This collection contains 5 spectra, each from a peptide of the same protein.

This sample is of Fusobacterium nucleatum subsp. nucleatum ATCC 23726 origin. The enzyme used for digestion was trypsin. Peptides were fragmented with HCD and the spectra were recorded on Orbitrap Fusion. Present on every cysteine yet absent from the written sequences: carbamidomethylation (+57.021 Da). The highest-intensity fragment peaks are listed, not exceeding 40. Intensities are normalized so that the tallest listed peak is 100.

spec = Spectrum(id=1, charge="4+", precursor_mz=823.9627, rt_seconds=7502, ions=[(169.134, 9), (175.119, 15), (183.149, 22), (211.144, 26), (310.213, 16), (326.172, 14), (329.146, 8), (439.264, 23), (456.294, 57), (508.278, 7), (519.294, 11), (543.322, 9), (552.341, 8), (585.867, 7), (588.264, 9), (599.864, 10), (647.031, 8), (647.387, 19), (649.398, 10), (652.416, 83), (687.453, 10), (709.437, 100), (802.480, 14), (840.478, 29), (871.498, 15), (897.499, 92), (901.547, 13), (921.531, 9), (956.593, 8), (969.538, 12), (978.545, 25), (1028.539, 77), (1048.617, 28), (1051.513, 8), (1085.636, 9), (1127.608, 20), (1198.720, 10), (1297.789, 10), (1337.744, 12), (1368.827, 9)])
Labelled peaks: 175.119 (y1); 183.149 (internal-PL-CO); 211.144 (internal-PL); 310.213 (internal-PLV); 326.172 (internal-DPL); 329.146 (internal-GGVD); 439.264 (y4-NH3); 456.294 (y4); 519.294 (b4); 543.322 (b9^2); 552.341 (internal-PLVEI); 599.864 (b10^2); 647.387 (b5); 649.398 (b11^2); 652.416 (y6); 709.437 (y7); 840.478 (y8); 871.498 (b17^2); 897.499 (y9); 956.593 (b8); 969.538 (b19-H2O^2); 978.545 (b19^2); 1028.539 (y10); 1085.636 (b9); 1127.608 (y11); 1198.720 (b10); 1297.789 (b11); 1337.744 (y13); 1368.827 (b12)
Interpretation: KYNLKPLVEIVATGTGGVDPLVMGMGPVPAIR
Certainty: confident

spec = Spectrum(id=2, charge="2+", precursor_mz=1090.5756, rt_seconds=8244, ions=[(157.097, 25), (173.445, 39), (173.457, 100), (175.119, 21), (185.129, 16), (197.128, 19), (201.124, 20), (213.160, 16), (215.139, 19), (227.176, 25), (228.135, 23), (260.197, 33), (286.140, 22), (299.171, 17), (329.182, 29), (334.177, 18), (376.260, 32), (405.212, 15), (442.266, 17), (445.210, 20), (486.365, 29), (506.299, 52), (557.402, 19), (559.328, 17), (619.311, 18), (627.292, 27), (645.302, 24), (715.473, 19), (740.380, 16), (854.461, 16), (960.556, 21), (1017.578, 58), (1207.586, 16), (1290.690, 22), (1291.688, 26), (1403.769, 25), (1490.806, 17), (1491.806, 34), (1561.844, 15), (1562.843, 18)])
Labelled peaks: 157.097 (b2); 228.135 (internal-IGG); 260.197 (y2); 286.140 (b3); 329.182 (internal-GLAS); 334.177 (internal-YGL); 405.212 (internal-YGLA); 486.365 (y4); 557.402 (y5); 619.311 (b6); 715.473 (y7); 960.556 (y10); 1017.578 (y11); 1290.690 (y13); 1291.688 (y13 iso1); 1403.769 (y14); 1490.806 (y15); 1561.844 (y16); 1562.843 (y16 iso1)
Interpretation: GVEYGLASLCIGGGMGTALILK
Certainty: confident

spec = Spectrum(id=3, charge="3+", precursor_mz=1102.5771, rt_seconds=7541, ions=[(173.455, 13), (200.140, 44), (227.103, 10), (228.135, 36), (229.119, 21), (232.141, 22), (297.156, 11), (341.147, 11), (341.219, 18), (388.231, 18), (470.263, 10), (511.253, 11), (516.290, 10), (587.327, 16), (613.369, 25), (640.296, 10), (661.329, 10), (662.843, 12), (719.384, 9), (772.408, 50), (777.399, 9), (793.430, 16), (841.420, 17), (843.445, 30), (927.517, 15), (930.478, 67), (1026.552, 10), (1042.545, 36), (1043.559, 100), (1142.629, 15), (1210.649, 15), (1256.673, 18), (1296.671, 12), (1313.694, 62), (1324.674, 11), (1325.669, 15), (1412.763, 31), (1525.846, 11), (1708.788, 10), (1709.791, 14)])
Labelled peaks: 200.140 (a2); 228.135 (b2); 229.119 (internal-ID); 232.141 (y2); 341.219 (b3); 388.231 (y4); 470.263 (b4); 511.253 (internal-PANID); 516.290 (y5); 587.327 (y6); 640.296 (internal-PANIDE); 662.843 (b12^2); 719.384 (b13^2); 772.408 (y8); 841.420 (b15^2); 843.445 (y9); 927.517 (b8); 930.478 (y10); 1042.545 (b9); 1043.559 (y11); 1142.629 (y12); 1256.673 (y13); 1296.671 (y14-NH3); 1313.694 (y14); 1324.674 (b12); 1325.669 (b12 iso1); 1412.763 (y15); 1525.846 (y16)
Interpretation: NILEETKVDPANIDEVIVGNVLSAGQAQGVGR
Certainty: fairly confident

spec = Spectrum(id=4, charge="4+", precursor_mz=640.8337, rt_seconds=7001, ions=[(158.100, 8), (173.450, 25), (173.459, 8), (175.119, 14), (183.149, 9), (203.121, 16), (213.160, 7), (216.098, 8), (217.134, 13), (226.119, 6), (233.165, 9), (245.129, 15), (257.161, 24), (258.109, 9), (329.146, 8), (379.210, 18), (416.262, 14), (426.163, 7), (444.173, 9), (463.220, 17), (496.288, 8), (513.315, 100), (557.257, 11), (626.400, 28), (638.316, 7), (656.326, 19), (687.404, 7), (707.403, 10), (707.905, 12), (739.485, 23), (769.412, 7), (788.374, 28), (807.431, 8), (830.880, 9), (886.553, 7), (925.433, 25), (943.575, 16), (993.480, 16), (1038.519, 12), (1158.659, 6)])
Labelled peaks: 175.119 (y1); 213.160 (internal-LV); 216.098 (internal-GGT); 226.119 (internal-PGA); 257.161 (y5^2); 258.109 (b3); 329.146 (b4); 416.262 (y4); 426.163 (b5-H2O); 444.173 (b5); 496.288 (y5-NH3); 513.315 (y5); 557.257 (b6); 626.400 (y6); 638.316 (b7-H2O); 656.326 (b7); 739.485 (y7); 769.412 (b8); 886.553 (y8); 943.575 (y9); 1158.659 (y12)
Interpretation: AGEADLVIAGGTESMSGAGFILPGAIR
Certainty: confident

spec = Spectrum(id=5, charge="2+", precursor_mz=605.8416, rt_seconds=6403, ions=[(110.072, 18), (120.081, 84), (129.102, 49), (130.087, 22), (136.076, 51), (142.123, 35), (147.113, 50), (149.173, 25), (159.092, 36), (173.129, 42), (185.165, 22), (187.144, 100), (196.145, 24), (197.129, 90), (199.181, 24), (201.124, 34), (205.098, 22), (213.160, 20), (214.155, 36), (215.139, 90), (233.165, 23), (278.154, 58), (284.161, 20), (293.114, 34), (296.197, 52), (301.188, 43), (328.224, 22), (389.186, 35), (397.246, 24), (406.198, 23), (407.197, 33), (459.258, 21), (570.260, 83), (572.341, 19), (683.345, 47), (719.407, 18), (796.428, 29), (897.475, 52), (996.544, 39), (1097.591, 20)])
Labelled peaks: 129.102 (y1-H2O); 130.087 (y1-NH3); 136.076 (imm Y); 147.113 (y1); 173.129 (internal-TV-CO); 187.144 (a2); 197.129 (b2-H2O); 201.124 (internal-TV); 215.139 (b2); 278.154 (y2); 293.114 (internal-YE); 296.197 (b3-H2O); 328.224 (internal-TLI); 389.186 (y3-H2O); 397.246 (b4-H2O); 406.198 (internal-IYE); 407.197 (y3); 570.260 (y4); 683.345 (y5); 796.428 (y6); 897.475 (y7); 996.544 (y8); 1097.591 (y9)
Interpretation: ITVTLIYEMK
Certainty: confident

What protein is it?
Acetyl-CoA C-acetyltransferase (atoB, D5RE94).

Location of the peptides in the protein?
NILEETKVDPANIDEVIVGNVLSAGQAQGVGR (36-67), AGEADLVIAGGTESMSGAGFILPGAIR (104-130), KYNLKPLVEIVATGTGGVDPLVMGMGPVPAIR (267-298), ITVTLIYEMK (366-375), GVEYGLASLCIGGGMGTALILK (378-399).

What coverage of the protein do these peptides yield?
The protein has 402 residues and they cover 123 of them (31%).